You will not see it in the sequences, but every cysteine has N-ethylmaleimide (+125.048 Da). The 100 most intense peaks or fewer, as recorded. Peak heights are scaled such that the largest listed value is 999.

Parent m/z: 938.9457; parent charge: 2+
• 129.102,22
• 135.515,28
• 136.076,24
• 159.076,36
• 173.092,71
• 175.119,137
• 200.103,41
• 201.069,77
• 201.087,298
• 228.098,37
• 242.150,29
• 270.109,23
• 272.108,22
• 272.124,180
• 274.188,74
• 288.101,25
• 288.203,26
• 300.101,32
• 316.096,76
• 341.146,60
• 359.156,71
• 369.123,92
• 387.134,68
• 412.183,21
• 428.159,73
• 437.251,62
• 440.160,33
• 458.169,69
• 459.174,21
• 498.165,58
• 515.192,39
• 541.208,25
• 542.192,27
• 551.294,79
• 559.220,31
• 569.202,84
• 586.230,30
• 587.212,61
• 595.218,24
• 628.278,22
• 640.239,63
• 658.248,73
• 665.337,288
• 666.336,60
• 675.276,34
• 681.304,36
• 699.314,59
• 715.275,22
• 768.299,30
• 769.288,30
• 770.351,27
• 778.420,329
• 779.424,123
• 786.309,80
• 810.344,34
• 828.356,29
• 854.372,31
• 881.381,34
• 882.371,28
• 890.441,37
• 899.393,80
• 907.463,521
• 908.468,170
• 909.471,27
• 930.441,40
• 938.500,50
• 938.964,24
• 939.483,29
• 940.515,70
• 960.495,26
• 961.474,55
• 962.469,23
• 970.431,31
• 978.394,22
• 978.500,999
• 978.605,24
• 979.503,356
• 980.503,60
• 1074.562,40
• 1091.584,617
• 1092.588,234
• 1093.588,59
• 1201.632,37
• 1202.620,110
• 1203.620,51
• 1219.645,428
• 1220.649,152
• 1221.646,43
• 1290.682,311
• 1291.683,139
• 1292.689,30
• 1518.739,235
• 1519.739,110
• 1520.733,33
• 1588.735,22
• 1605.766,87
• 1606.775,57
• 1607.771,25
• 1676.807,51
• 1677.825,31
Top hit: AEASCAQLAELNNYVR
P(correct): 99%
Modifications: only the fixed ones; Elemental formula: C79H125N23O28S; Calculated mass: 1875.8785 Da; Error: -0.9 ppm; Explained intensity: 89%; Bond coverage: 14 of 15; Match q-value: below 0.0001; Organism: Drosophila melanogaster; Measured neutral mass: 1875.877 Da
What each peak is: y1 at 175.119, y2 at 274.188, y3 at 437.251, y4 at 551.294, y5 at 665.337, y6 at 778.420, y7 at 907.463, y8 at 978.500, y9 at 1091.584, y10 at 1219.645, y11 at 1290.682, y12 at 1518.739, y13 at 1605.766, y14 at 1676.807, b2 at 201.087, b3 at 272.124, b4 at 359.156, b5 at 587.212, b6 at 658.248, b7 at 786.309, b8 at 899.393, b9 at 970.431, y7-NH3 at 890.441, y8-H2O at 960.495, y8-NH3 at 961.474, y9-NH3 at 1074.562, y10-H2O at 1201.632, y10-NH3 at 1202.620, y13-NH3 at 1588.735, b4-H2O at 341.146, b5-H2O at 569.202, b6-H2O at 640.239, b7-H2O at 768.299, b7-NH3 at 769.288, b8-H2O at 881.381, b8-NH3 at 882.371, a2 at 173.092, a5 at 559.220, p-NH3^2 at 930.441, int(AS) at 159.076, int(AQ) at 200.103, int(QL) at 242.150, int(CA-CO) at 272.108, int(SC-CO) at 288.101, int(CA) at 300.101, int(SC) at 316.096, int(ASC-H2O) at 369.123, int(ASC) at 387.134, int(CAQ) at 428.159, int(ASCA) at 458.169, int(SCAQ) at 515.192, imm. Y at 136.076, int(ASCA) iso1 at 459.174, y5 iso1 at 666.336, y6 iso1 at 779.424, y7 iso1 at 908.468, y7 iso2 at 909.471, y8-NH3 iso1 at 962.469, y8 iso1 at 979.503, y8 iso2 at 980.503, y9 iso1 at 1092.588, y9 iso2 at 1093.588, y10-NH3 iso1 at 1203.620, y10 iso1 at 1220.649, y10 iso2 at 1221.646, y11 iso1 at 1291.683, y11 iso2 at 1292.689, y12 iso1 at 1519.739, y12 iso2 at 1520.733, y13 iso1 at 1606.775, y13 iso2 at 1607.771

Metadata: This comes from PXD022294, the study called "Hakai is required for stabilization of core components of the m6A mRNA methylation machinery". Source organism: Drosophila melanogaster. Sample details: strain: S2R+; material: cells; genotype: control knockdown (lacZ dsRNA). The protease used was trypsin. Instrument: Q Exactive Plus (fragmentation by HCD).